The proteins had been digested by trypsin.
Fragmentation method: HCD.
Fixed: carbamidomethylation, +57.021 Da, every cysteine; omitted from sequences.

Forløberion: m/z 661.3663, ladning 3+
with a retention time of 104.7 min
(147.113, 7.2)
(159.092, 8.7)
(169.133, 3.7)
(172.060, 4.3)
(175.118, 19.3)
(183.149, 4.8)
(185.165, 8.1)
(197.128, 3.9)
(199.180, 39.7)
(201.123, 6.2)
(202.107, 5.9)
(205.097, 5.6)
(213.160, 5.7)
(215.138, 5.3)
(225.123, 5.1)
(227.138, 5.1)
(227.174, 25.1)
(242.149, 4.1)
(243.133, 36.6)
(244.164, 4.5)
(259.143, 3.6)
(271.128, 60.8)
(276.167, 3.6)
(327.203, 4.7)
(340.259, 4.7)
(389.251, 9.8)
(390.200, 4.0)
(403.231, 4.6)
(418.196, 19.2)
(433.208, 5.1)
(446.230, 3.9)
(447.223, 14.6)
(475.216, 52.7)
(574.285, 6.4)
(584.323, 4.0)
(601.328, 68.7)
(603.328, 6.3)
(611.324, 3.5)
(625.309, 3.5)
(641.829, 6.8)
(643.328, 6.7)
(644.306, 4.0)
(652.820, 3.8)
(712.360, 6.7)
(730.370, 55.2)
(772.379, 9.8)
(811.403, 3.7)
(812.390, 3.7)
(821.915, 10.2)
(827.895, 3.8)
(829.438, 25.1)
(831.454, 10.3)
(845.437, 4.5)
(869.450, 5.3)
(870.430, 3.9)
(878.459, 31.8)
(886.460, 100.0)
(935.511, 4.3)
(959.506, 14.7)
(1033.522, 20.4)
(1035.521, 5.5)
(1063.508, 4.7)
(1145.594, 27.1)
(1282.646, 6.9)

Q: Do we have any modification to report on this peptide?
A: Nope.

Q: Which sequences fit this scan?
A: LILVNFHWQVSEILDR, 99%

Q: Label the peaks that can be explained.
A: 175.118 -> y1 | 403.231 -> y3 | 831.454 -> y7 | 959.506 -> y8 | 1145.594 -> y9 | 1282.646 -> y10 | 641.829 -> y10^2 | 772.379 -> y12^2 | 821.915 -> y13^2 | 878.459 -> y14^2 | 227.174 -> b2 | 340.259 -> b3 | 869.450 -> y14-H2O^2 | 199.180 -> a2 | 327.203 -> int(LVN) | 159.092 -> Imm-W

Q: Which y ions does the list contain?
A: y1, y3, y7, y8, y9, y10, y12, y13 and y14.

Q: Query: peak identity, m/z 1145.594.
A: The signal at m/z 1145.594 corresponds to y9, namely the last 9 residues (WQVSEILDR), charge 1+.